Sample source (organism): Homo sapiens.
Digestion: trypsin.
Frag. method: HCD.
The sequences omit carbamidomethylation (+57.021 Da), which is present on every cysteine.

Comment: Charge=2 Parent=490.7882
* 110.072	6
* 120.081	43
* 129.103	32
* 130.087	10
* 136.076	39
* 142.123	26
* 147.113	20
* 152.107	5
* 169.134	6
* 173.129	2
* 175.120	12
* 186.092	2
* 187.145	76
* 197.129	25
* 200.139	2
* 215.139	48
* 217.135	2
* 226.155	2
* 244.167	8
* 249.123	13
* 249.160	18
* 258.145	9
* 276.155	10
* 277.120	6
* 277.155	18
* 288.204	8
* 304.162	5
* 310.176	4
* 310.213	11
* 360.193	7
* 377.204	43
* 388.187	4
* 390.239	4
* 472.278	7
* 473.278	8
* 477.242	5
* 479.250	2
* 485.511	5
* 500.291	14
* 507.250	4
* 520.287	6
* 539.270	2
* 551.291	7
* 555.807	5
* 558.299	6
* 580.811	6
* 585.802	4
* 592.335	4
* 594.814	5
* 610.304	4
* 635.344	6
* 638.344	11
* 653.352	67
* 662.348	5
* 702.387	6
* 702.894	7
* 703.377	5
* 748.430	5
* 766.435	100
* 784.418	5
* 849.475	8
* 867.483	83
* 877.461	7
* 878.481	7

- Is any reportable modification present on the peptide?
  No modification to report.

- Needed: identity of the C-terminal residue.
  Lysine (K).

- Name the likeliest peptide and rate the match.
  ITLYLTEK
Conf.: 0.99

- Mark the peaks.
  129.103 = y1-H2O; 130.087 = y1-NH3; 136.076 = immonium Y; 147.113 = y1; 187.145 = a2; 197.129 = b2-H2O; 215.139 = b2; 249.160 = internal LY-CO; 258.145 = y2-H2O; 276.155 = y2; 277.155 = internal LY; 310.213 = b3-H2O; 377.204 = y3; 390.239 = internal LYL; 472.278 = y4-H2O; 473.278 = b4-H2O; 635.344 = y5-H2O; 653.352 = y5; 748.430 = y6-H2O; 766.435 = y6; 849.475 = y7-H2O; 867.483 = y7